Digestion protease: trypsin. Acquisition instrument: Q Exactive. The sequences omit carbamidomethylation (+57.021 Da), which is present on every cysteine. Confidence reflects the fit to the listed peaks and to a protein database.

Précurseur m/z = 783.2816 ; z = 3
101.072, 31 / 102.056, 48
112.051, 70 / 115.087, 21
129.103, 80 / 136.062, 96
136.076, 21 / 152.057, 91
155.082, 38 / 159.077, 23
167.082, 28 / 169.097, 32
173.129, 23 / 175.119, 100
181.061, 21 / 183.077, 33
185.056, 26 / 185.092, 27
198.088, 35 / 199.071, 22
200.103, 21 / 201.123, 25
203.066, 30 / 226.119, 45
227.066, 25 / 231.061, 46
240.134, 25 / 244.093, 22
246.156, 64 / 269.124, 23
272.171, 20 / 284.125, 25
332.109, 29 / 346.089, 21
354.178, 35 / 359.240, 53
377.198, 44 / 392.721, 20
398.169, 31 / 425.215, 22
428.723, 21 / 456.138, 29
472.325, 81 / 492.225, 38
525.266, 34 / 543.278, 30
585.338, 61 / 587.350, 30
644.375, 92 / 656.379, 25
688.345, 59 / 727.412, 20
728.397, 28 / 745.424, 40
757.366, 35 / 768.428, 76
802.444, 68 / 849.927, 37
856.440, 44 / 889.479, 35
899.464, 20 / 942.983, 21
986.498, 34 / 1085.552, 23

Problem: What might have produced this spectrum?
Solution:
#1 QDDDQS[Phospho]DDDDDDSGTGDIIAR (confidence 90%)
#2 QDDDQSDDDDDDS[Phospho]GTGDIIAR (confidence 10%)

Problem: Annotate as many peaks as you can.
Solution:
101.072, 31 a1 / 102.056, 48 ?
112.051, 70 ? / 115.087, 21 ?
129.103, 80 ? / 136.062, 96 ?
136.076, 21 ? / 152.057, 91 ?
155.082, 38 ? / 159.077, 23 ?
167.082, 28 ? / 169.097, 32 ?
173.129, 23 ? / 175.119, 100 y1
181.061, 21 ? / 183.077, 33 ?
185.056, 26 ? / 185.092, 27 ?
198.088, 35 ? / 199.071, 22 ?
200.103, 21 ? / 201.123, 25 ?
203.066, 30 ? / 226.119, 45 ?
227.066, 25 b2-NH3 / 231.061, 46 ?
240.134, 25 ? / 244.093, 22 b2
246.156, 64 y2 / 269.124, 23 ?
272.171, 20 ? / 284.125, 25 ?
332.109, 29 ? / 346.089, 21 int(DDD)
354.178, 35 ? / 359.240, 53 y3
377.198, 44 ? / 392.721, 20 y8-H2O++
398.169, 31 ? / 425.215, 22 ?
428.723, 21 ? / 456.138, 29 b4-H2O
472.325, 81 y4 / 492.225, 38 ?
525.266, 34 ? / 543.278, 30 ?
585.338, 61 ? / 587.350, 30 y5
644.375, 92 y6 / 656.379, 25 ?
688.345, 59 ? / 727.412, 20 y7-H2O
728.397, 28 y7-NH3 / 745.424, 40 y7
757.366, 35 ? / 768.428, 76 ?
802.444, 68 y8 / 849.927, 37 ?
856.440, 44 ? / 889.479, 35 y9
899.464, 20 ? / 942.983, 21 ?
986.498, 34 y10-H2O / 1085.552, 23 ?

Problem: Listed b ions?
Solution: b2.

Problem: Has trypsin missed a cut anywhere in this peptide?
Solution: Zero missed sites.

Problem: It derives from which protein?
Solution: MMS19 nucleotide excision repair protein (NCU00964, Q7SGF8), residues 57 to 77.